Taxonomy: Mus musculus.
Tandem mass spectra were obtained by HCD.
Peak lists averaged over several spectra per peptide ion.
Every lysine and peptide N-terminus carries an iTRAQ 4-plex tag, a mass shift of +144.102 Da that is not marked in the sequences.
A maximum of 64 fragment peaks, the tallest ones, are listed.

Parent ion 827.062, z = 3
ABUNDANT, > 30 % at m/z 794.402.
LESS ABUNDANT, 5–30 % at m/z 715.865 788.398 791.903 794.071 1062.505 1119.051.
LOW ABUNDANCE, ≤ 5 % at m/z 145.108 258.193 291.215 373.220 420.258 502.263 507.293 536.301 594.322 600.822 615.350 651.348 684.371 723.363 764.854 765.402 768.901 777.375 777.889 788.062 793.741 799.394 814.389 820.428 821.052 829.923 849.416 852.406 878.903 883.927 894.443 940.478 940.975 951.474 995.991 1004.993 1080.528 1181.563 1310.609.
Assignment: IDEIS(ph)DKETEVEESSEK
Confidence: 0.99
Elemental formula: C92[13C]9H168N22[15N]3O44P; Theoretical neutral mass: 2478.1628 Da; Share of listed intensity explained: 79%; Bonds covered: 15 of 16; Protein match: Formin-binding protein 4 (Fnbp4, Q6ZQ03); Position in protein: 503-519; Species: Mus musculus
Peak labels:
794.402  parent-H3PO4^3
791.903  y11^2
1062.505  y8-H2O
715.865  b10-H3PO4^2
852.406  y6
594.322  y4
765.402  b11-H3PO4^2
723.363  y5
1004.993  y15-H3PO4^2
799.394  b6-H3PO4
894.443  b13-H3PO4^2
502.263  b3
600.822  b8-H3PO4^2
145.108  intact tag
291.215  y1
829.923  b12-H3PO4^2
951.474  y7
373.220  b2
1181.563  y9
940.975  y14-H3PO4^2 isotope
536.301  b7-H3PO4^2
883.927  y13-H3PO4^2
849.416  y12^2
258.193  b1
940.478  y14-H3PO4^2
764.854  b10^2
615.350  b4
821.052  parent-H2O^3
507.293  y3
651.348  b9-H3PO4^2
1310.609  y10
814.389  b11^2
420.258  y2
684.371  b5-H3PO4
878.903  b12^2